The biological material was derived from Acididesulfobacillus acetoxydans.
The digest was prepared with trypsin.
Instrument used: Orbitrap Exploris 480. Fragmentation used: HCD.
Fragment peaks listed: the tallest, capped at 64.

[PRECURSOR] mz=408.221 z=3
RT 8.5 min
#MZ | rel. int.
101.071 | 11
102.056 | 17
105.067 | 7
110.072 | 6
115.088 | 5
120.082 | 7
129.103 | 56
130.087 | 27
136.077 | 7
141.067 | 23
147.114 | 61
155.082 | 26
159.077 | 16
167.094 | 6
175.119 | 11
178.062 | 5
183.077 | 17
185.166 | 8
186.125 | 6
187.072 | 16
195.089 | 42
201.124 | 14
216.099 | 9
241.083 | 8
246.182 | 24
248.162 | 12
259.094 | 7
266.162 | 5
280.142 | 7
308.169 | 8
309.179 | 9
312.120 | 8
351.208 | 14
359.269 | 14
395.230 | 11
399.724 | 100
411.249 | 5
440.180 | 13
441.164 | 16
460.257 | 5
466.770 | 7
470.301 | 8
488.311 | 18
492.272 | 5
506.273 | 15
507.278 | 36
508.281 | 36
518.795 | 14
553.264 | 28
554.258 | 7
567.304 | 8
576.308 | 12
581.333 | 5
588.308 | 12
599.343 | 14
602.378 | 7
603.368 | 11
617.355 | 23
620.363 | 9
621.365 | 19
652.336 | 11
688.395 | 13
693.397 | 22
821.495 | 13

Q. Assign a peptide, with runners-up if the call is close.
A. ADSQKGQIFTK
Probability: 0.99

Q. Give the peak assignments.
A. Imm-Q 101.071, Imm-F 120.082, y1-18 129.103, y1-17 130.087, y1 147.114, a2 159.077, b2 187.072, y2 248.162, y3 395.230, y7^2 411.249, y8-17^2 466.770, y9^2 518.795, y10-18^2 567.304, y10^2 576.308, y6 693.397, y7 821.495

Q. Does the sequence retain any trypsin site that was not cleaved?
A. The sequence shows 1: after K5.